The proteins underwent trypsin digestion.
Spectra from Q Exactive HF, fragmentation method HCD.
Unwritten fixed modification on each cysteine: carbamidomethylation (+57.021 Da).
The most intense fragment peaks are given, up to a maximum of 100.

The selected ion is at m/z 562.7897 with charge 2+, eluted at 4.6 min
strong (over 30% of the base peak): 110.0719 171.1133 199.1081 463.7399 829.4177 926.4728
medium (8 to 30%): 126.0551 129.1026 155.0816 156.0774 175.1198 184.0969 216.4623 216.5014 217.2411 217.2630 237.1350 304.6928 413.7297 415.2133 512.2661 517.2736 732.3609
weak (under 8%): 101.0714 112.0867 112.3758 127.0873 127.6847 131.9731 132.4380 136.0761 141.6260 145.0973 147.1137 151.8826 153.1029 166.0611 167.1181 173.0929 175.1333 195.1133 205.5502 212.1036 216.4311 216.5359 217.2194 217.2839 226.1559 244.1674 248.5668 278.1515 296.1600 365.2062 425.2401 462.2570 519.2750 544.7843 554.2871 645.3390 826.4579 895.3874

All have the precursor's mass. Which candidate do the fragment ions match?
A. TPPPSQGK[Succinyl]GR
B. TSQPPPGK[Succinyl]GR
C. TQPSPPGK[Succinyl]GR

It is A, TPPPSQGK[Succinyl]GR. Matched b and y ions stand at 11 for A, 3 for B and 3 for C.

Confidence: very strong
Fragment matches: y1 +R (175.1198) | y4 +GK[Succinyl]G (517.2736) | y5 +Q (645.3390) | y6 +S (732.3609) | y7 +P (829.4177) | y7²⁺ (415.2133) | y8 +P (926.4728) | y8²⁺ (463.7399) | y9²⁺ +P (512.2661) | b2 +TP (199.1081) | b3 +P (296.1600) | b3-H2O (278.1515) | a2 (171.1133) | PP-CO internal (167.1181) | PP internal (195.1133) | immonium Q (101.0714) | immonium R-NH3 (112.0867)